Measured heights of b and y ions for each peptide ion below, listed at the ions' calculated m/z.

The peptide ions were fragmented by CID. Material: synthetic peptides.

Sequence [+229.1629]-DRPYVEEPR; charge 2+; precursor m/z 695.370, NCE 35
272.172/57.0 y2+;
345.197/9.0 b1+;
401.214/9.0 y3+;
501.298/8.0 b2+;
523.275/24.0 y8++;
559.788/8.0 b7++;
608.314/5.0 b8++;
629.325/2.0 y5+;
792.389/1.0 y6+;
860.483/2.0 b5+;
889.441/14.0 y7+;
989.525/31.0 b6+;
1045.542/6.0 y8+;
1118.568/100.0 b7+;
1215.621/5.0 b8+

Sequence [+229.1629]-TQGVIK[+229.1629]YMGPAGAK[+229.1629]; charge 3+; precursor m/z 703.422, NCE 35
331.218/9.3 b1+;
336.716/2.3 y5++;
376.276/25.6 y1+;
447.313/9.3 y2+;
459.276/11.6 b2+;
504.334/27.9 y3+;
516.298/9.3 b3+;
543.358/48.8 b6++;
575.371/7.0 y4+;
615.366/20.9 b4+;
624.889/81.4 b7++;
672.424/53.5 y5+;
690.907/100.0 y9++;
718.920/44.2 b9++;
728.450/16.3 b5+;
729.446/74.4 y6+;
747.449/25.6 y10++;
767.447/4.7 b10++;
796.984/9.3 y11++;
802.965/16.3 b11++;
825.494/34.9 y12++;
831.476/20.9 b12++;
860.486/27.9 y7+;
866.995/20.9 b13++;
889.524/27.9 y13++;
1023.549/20.9 y8+;
1085.708/2.3 b6+;
1248.772/7.0 b7+;
1380.807/2.3 y9+

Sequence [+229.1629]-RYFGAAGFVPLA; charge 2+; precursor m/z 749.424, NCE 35
300.192/23.0 y3+;
386.271/2.0 b1+;
399.260/3.0 y4+;
448.253/2.0 b6++;
476.764/5.0 b7++;
550.298/56.0 b8++;
599.832/100.0 b9++;
603.350/2.0 y6+;
648.359/37.0 b10++;
674.387/2.0 y7+;
696.403/13.0 b3+;
704.901/94.0 b11++;
802.446/2.0 y9+;
824.462/3.0 b5+;
895.499/3.0 b6+;
949.514/1.0 y10+;
952.520/5.0 b7+;
1099.589/14.0 b8+;
1198.657/85.0 b9+

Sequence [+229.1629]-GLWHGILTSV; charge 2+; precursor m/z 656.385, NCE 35
205.118/1.1 y2+;
306.166/2.2 y3+;
390.721/51.7 b5++;
400.276/2.2 b2+;
419.250/4.5 y4+;
447.263/85.4 b6++;
503.805/100.0 b7++;
532.334/10.1 y5+;
554.329/34.8 b8++;
586.355/10.1 b3+;
589.356/18.0 y6+;
597.845/21.4 b9++;
723.414/23.6 b4+;
726.414/6.7 y7+;
780.435/6.7 b5+;
893.519/29.2 b6+;
912.494/1.1 y8+;
1006.604/9.0 b7+

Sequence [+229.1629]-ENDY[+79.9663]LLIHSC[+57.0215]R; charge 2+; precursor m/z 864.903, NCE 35
335.150/5.0 y2+;
359.213/14.0 b1+;
393.208/2.0 y6++;
422.182/21.0 y3+;
473.256/12.0 b2+;
559.241/75.0 y4+;
571.265/7.0 y8++;
588.283/100.0 b3+;
628.778/2.0 y9++;
654.315/11.0 b8++;
672.325/25.0 y5+;
685.800/4.0 y10++;
697.831/6.0 b9++;
777.847/13.0 b10++;
785.409/63.0 y6+;
831.312/20.0 b4+;
898.493/9.0 y7+;
944.396/12.0 b5+;
1057.480/34.0 b6+;
1141.522/48.0 y8+;
1170.565/60.0 b7+;
1256.549/6.0 y9+;
1307.623/13.0 b8+;
1370.592/12.0 y10+;
1554.686/14.0 b10+

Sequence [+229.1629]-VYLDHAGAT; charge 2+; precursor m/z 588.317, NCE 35
319.161/1.0 y4+;
429.240/29.0 b5++;
456.220/6.0 y5+;
464.758/28.0 b6++;
492.302/3.0 b2+;
493.269/64.0 b7++;
528.787/100.0 b8++;
571.247/3.0 y6+;
605.386/1.0 b3+;
720.413/15.0 b4+;
857.472/11.0 b5+;
928.509/1.0 b6+